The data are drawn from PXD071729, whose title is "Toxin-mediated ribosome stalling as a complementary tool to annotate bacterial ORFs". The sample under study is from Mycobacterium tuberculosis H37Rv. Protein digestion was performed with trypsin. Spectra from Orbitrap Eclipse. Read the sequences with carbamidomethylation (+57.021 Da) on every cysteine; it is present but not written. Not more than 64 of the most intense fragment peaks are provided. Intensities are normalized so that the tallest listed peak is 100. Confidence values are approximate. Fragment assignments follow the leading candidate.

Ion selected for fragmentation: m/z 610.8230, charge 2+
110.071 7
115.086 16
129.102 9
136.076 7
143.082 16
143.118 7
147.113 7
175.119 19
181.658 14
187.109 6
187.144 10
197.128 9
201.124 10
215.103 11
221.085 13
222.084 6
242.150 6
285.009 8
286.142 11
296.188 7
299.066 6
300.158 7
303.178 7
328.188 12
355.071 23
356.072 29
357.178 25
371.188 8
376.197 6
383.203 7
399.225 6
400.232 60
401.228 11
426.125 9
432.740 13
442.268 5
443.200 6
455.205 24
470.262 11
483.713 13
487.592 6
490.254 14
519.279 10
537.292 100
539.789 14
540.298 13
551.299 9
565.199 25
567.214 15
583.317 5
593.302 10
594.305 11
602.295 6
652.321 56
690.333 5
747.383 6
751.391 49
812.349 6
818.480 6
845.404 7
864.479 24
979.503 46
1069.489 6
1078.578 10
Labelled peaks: 175.119 [y1]; 303.178 [y3]; 400.232 [y4]; 537.292 [y5]; 652.321 [y6]; 751.391 [y7]; 376.197 [y7++]; 864.479 [y8]; 432.740 [y8++]; 979.503 [y9]; 490.254 [y9++]; 1078.578 [y10]; 539.789 [y10++]; 143.082 [b2]; 242.150 [b3]; 357.178 [b4]; 470.262 [b5]; 383.203 [y4-NH3]; 115.086 [a2]; 442.268 [a5]; 187.109 [int VD-CO]; 215.103 [int VD]; 286.142 [int AVD]; 328.188 [int VDL]; 399.225 [int AVDL]; 110.071 [immonium H]
Proposed peptide: AAVDLVDHPGAR
Match confidence: almost certain
Calculated mass: 1219.6309 Da
Precursor mass error: +0.4 ppm
Share of listed intensity explained: 59%
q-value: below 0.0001